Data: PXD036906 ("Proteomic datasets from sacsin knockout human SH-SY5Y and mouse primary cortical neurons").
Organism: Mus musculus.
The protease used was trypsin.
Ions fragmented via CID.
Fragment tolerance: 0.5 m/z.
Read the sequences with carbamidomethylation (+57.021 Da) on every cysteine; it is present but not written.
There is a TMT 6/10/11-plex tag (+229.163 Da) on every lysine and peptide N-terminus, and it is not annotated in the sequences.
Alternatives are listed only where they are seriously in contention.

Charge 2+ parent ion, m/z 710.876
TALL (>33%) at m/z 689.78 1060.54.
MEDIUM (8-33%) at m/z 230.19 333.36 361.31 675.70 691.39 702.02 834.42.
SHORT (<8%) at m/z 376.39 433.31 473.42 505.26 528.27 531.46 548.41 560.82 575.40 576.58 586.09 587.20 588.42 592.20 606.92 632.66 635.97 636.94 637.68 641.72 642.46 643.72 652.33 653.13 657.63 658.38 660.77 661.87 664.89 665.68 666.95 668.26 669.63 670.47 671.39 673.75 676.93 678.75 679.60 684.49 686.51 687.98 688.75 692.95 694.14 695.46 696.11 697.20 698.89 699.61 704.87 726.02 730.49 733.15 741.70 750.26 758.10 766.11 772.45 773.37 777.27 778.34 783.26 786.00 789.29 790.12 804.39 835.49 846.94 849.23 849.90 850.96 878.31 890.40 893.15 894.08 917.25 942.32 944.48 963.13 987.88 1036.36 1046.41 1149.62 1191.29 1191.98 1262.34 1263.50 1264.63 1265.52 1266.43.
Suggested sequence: MPETFSNLPR
Match confidence: 0.99
Elemental formula: C60[13C]4H102N15[15N]O18S; Explained intensity: 28%; Cleavages seen: 4 of 9; Source protein: NEDD4 family-interacting protein 1 (Ndfip1, Q8R0W6); Species: Mus musculus
Marked peaks: 834.42 is y7; 1060.54 is y9; 361.31 is b1; 587.20 is b3; 1036.36 is b7; 1149.62 is b8; 333.36 is a1; 702.02 is precursor-H2O(2+)